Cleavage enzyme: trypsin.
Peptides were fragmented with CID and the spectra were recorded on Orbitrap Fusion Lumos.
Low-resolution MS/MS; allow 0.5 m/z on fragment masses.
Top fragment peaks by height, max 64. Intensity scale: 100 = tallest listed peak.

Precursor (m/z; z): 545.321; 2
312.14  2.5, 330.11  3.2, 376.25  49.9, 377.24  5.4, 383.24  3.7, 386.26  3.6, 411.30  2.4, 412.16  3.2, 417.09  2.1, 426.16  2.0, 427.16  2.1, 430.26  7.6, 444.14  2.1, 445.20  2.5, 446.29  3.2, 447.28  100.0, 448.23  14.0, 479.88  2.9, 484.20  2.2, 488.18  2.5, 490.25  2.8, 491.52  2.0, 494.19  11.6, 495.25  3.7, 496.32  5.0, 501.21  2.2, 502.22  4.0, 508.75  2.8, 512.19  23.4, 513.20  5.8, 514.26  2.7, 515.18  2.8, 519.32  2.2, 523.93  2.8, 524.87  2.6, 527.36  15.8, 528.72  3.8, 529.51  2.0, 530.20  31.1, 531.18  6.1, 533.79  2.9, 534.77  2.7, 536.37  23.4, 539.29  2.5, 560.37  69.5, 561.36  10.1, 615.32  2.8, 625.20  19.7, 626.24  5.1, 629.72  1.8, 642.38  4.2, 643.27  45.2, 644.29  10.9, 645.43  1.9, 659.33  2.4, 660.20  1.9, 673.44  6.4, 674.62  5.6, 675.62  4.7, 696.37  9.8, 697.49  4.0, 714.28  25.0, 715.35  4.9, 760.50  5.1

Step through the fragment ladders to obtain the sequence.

Precursor: m/z 545.321; charge: 2+; neutral mass: 1088.627 Da.

Series: y; read from: C-terminus; start: water plus a proton (19.018):
y1 376.25: +357.23 = K(+229.16)
y2 447.28: +71.03 = A
y3 560.37: +113.09 = L/I
y4 673.44: +113.07 = L/I
y5 760.50: +87.06 = S
Gap between the last y ion and the whole peptide (MH+): 329.13 = a gap (residues unknown)

b ladder, read from the N-terminal end, beginning with a proton (1.007):
b(n) 330.11: +329.10 = a gap (residues unknown)
b(n) 417.09: +86.98 = S
b(n) 530.20: +113.11 = L/I
b(n) 643.27: +113.07 = L/I
b(n) 714.28: +71.01 = A
Difference between MH+ less water and the last b ion: 357.34 = K(+229.16)

Result: [329.10 Da]SLLAK(+229.16), incomplete where a mass is shown. Each L may be isoleucine.

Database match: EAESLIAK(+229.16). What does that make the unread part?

The gap of 329.10 is EAE, calculated 329.122.
Total: 1088.628 Da calculated, 1088.627 Da from the precursor.

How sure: 99%
Ions assigned: y1 (376.25); y2 (447.28); y3 (560.37); y4 (673.44); y5 (760.50); b3 (330.11); b4 (417.09); b5 (530.20); b6 (643.27); b7 (714.28); y2-NH3 (430.26); b3-H2O (312.14); b5-H2O (512.19); b6-H2O (625.20); b7-H2O (696.37); p-H2O^2 (536.37); y1 iso1 (377.24); y2 iso1 (448.23); b5-H2O iso1 (513.20); b5 iso1 (531.18); y3 iso1 (561.36); b6-H2O iso1 (626.24); b6 iso1 (644.29); b7-H2O iso1 (697.49); b7 iso1 (715.35)